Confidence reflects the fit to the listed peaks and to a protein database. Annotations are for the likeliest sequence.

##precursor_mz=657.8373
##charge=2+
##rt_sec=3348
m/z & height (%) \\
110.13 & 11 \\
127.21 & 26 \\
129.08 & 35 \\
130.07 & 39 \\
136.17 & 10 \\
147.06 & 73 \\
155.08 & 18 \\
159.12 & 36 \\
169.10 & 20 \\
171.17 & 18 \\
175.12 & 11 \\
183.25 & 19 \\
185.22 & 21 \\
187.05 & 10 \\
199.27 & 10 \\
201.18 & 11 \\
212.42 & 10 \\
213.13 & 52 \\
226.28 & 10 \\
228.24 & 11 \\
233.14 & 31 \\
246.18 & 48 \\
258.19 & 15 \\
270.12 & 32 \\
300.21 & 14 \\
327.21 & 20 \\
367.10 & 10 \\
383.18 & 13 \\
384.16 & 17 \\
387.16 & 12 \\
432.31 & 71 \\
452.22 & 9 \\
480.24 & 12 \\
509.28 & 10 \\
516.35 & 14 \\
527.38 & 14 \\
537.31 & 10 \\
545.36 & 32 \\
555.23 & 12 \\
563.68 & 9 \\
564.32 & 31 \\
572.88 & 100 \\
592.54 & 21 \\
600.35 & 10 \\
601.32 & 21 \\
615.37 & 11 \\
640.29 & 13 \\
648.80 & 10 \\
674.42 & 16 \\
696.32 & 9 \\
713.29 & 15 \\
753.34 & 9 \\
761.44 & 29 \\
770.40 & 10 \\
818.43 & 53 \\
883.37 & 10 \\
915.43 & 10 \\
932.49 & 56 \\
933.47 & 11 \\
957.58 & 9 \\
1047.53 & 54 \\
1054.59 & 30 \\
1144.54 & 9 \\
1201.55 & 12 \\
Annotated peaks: 147.06 -> y1 +K, 246.18 -> y2 +V, 432.31 -> y3 +W, 545.36 -> y4 +I, 674.42 -> y5 +E, 761.44 -> y6 +S, 818.43 -> y7 +G, 932.49 -> y8 +N, 1047.53 -> y9 +D, 1144.54 -> y10 +P, 572.88 -> y10²⁺, 1201.55 -> y11 +G, 601.32 -> y11²⁺, 171.17 -> b2 +LG, 383.18 -> b4 +PD, 770.40 -> b8, 883.37 -> b9 +I, 129.08 -> y1-H2O, 130.07 -> y1-NH3, 228.24 -> y2-H2O, 527.38 -> y4-H2O, 915.43 -> y8-NH3, 480.24 -> b5-NH3, 537.31 -> b6-NH3, 753.34 -> b8-NH3, 648.80 -> prec-H2O²⁺, 159.12 -> imm. W, 933.47 -> y8+i
Top candidate: LGPDNGSEIWVK - 99%
PTMs: none
Elemental formula: C59H91N15O19
Calculated monoisotopic mass: 1313.6616 Da
Cleavages seen: 11 of 11
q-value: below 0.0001

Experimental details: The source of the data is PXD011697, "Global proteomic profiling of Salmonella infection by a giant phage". Conditions of this sample: organism: Salmonella enterica serovar Typhimurium; material: cells; medium: M9CA medium with glucose. Protease used: trypsin. Analysis was carried out on Orbitrap Fusion Lumos. Low-resolution MS/MS; allow 0.5 m/z on fragment masses.